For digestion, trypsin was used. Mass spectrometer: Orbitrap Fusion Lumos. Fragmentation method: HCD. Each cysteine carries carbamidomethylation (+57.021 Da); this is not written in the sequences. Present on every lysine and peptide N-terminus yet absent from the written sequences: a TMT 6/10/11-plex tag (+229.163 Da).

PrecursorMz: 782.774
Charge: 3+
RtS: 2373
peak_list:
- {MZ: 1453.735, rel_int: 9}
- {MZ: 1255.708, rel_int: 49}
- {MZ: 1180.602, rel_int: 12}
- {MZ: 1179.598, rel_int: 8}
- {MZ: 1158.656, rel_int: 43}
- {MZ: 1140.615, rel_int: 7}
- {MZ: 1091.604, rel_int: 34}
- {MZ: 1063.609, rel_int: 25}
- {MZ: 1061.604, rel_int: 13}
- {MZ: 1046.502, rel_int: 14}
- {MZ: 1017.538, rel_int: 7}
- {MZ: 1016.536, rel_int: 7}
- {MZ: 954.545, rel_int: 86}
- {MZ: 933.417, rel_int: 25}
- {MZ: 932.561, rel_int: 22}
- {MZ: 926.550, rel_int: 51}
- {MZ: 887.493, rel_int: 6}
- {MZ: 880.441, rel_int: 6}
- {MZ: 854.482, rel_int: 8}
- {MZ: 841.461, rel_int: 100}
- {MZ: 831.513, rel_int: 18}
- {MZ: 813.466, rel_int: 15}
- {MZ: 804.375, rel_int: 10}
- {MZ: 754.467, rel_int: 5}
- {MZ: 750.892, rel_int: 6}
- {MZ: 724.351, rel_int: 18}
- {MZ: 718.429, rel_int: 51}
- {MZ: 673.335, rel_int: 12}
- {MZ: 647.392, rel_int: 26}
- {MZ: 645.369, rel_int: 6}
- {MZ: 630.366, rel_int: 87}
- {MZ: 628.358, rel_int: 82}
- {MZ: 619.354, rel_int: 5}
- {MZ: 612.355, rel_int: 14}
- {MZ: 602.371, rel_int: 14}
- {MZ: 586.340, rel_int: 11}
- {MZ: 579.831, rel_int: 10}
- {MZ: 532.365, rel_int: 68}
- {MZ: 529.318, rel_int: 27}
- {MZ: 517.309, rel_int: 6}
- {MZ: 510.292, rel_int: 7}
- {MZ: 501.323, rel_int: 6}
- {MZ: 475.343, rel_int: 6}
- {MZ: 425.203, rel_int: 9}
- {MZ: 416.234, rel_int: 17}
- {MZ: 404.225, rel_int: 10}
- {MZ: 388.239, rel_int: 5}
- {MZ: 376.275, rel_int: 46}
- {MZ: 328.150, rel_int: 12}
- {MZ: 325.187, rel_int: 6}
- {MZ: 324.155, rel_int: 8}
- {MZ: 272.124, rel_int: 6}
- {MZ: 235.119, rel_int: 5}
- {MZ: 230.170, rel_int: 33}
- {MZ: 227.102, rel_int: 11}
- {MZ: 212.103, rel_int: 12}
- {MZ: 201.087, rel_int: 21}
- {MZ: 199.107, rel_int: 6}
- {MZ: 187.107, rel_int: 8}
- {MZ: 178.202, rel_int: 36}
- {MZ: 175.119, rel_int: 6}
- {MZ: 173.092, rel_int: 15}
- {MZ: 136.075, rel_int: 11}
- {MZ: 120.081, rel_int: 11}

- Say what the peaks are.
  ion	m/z
internal-TP	199.107
internal-PN	212.103
internal-PE	227.102
intact tag	230.170
internal-HP	235.119
internal-DGV	272.124
internal-PPE	324.155
internal-PNL	325.187
internal-PET	328.150
y1	376.275
a2	388.239
b2	416.234
internal-PPET	425.203
y2	475.343
a3	501.323
b3	529.318
y3	532.365
y9²⁺	579.831
a4	602.371
b4-H2O	612.355
y10-H2O²⁺	619.354
y10²⁺	628.358
b4	630.366
y4	647.392
y5	718.429
a6	813.466
y6	831.513
b6	841.461
a7	926.550
y7	932.561
b7	954.545
y8	1061.604
a8	1063.609
b8	1091.604
y9	1158.656
y10	1255.708

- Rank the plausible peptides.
    GELTPNLHPPETIADGVK (prob. 99%)

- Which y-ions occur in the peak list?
  y1, y2, y3, y4, y5, y6, y7, y8, y9 and y10.

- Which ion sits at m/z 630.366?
  m/z 630.366 corresponds to b4, i.e. the first 4 residues (GELT), charge 1+.

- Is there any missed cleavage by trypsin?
  None present.

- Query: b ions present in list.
  b2, b3, b4, b6, b7 and b8.